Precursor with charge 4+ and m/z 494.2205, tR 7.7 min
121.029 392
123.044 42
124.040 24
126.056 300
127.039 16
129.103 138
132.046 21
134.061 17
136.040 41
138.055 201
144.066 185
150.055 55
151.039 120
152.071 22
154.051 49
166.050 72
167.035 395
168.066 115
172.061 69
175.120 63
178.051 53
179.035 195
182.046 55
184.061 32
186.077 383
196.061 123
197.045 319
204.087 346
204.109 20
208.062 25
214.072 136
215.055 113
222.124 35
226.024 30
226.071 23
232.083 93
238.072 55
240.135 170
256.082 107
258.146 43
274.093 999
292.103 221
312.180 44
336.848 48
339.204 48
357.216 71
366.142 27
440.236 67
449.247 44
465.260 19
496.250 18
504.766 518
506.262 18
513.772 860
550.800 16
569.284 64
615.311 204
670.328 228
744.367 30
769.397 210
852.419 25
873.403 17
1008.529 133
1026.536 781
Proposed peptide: EKVT(+947.32)EQHR
Probability: 90%
Formula: C78H128N18O41
Calculated monoisotopic mass: 1972.8484 Da
Mass error: +2.3 ppm
Bond coverage: 7 of 7
Protein: Insulin-like growth factor-binding protein 2 (IGFBP2, P18065)
Protein's organism: Homo sapiens
Order not fixed by the main ion series: none
Matched peaks: HexNAc fragment 138.055, HexNAc fragment 144.066, HexNAc-2H2O 168.066, y1 175.120, HexNAc-H2O 186.077, HexNAc 204.087, b2-H2O 240.135, b2 258.146, NeuAc-H2O 274.093, NeuAc 292.103, y2 312.180, b3-H2O 339.204, b3 357.216, HexHexNAc 366.142, y3 440.236, y7++ 449.247, Y0++ 513.772, y4 569.284, Y1++ 615.311, y5 670.328, y6 769.397, b7 852.419, Y0 1026.536

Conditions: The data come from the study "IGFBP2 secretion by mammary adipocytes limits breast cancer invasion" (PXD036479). Source organism: Homo sapiens. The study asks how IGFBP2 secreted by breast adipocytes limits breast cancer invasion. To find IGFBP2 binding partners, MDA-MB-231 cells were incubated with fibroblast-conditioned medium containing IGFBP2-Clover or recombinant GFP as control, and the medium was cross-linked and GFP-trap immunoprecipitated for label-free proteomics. Conditions of this sample: material: conditioned medium; extract: GFP-trap immunoprecipitation after DTBP cross-linking. Cleavage enzyme: trypsin. Which instrument and fragmentation? Q Exactive HF and HCD.